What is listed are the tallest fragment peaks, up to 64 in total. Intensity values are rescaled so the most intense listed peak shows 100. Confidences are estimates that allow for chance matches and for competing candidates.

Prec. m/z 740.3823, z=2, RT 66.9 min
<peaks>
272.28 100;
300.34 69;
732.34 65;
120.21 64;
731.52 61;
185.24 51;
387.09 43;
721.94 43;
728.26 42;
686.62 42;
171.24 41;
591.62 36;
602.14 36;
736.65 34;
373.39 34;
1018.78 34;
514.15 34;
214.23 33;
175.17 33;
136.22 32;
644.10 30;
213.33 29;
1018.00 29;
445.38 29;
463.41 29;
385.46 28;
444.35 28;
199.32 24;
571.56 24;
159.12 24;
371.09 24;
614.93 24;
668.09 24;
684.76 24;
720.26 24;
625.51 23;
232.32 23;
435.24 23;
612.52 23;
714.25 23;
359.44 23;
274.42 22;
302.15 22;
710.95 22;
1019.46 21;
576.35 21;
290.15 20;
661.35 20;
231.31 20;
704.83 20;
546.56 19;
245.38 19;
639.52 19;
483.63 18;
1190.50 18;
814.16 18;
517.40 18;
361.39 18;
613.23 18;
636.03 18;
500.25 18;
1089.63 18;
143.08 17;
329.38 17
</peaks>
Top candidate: AAFTAFEEVQ(deam)LPR, 98%
Share of listed intensity explained: 32%; Source protein: Coiled-coil domain-containing protein 124 (Ccdc124, Q9D8X2); Location: 165-177; Protein's organism: Mus musculus; Residues the ladder does not order: F6-E8
Marked peaks: 120.21: immonium F | 143.08: b2 | 175.17: y1 | 272.28: y2 | 290.15: b3 | 373.39: b4-H2O | 385.46: y3 | 444.35: b5-H2O | 514.15: y4 | 613.23: y5 | 704.83: y12++ | 720.26: b7-H2O | 731.52: precursor-H2O++ | 732.34: precursor-NH3++ | 1018.78: y8 | 1089.63: y9 | 1190.50: y10 or b11-H2O

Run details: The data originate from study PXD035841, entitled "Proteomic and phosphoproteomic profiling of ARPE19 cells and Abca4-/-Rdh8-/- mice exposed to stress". Organisms in this study: Homo sapiens and Mus musculus. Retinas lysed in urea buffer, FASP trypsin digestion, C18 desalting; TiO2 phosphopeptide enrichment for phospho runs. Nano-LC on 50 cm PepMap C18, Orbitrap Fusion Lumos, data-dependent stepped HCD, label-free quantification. Sample details: genotype: Abca4-/-Rdh8-/- double knockout; material: retina. The protease here was trypsin. Instrument = Orbitrap Fusion Lumos; fragmentation = HCD. The fragment scans are low resolution (about ±0.5 m/z).